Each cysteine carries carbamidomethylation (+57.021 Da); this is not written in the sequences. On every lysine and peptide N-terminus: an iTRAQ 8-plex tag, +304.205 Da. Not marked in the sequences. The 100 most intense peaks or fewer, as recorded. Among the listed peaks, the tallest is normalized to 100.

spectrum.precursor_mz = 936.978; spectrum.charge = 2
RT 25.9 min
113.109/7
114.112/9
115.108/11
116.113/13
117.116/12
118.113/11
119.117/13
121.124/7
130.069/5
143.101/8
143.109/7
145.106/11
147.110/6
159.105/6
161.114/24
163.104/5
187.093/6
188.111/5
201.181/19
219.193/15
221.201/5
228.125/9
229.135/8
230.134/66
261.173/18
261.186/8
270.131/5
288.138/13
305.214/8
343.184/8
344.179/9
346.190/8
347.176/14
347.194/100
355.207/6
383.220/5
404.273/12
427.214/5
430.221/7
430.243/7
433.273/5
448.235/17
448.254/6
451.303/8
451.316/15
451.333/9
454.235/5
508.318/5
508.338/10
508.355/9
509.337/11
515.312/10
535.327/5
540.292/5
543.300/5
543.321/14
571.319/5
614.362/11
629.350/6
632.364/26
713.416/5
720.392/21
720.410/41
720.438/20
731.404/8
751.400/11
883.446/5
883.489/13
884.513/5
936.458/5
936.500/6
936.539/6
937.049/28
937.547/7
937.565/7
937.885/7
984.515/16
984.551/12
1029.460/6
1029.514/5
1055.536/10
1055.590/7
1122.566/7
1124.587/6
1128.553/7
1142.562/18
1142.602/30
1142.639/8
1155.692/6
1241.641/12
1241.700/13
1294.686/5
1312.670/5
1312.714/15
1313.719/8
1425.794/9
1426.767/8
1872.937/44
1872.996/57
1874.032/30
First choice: VMTDYDVMYK
Reliability: fairly confident
Could also be: nothing close
Modified residues: only the fixed ones
Elemental formula: C70[13C]14H133N17[15N]2O24S2
Intensity explained: 16%
Bonds covered: 7 of 9
Precursor neutral mass: 1871.941 Da
Residues the ladder does not order: T3-D4, Y5-D6
Peak labels: p = 1872.937 | y1 = 451.316 | tag reporter = 116.113 | tag reporter = 119.117 | b1 = 404.273 | tag reporter = 117.116 | tag reporter = 115.108 | tag reporter = 118.113 | b4 = 751.400 | y2 = 614.362 | tag reporter = 114.112 | cleaved tag = 305.214 | tag reporter = 113.109 | y6 = 1122.566 | b7 = 1128.553 | b6 = 1029.460 | b2 = 535.327

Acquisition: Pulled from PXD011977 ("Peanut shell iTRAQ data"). The specimen is from Arachis hypogaea. Sample details: run type: fraction series; material: shell; extract: high-pH reversed-phase peptide fraction; itraq channels: mixed treatment conditions. Digested with trypsin. Measurements were performed with TripleTOF 5600 as the instrument.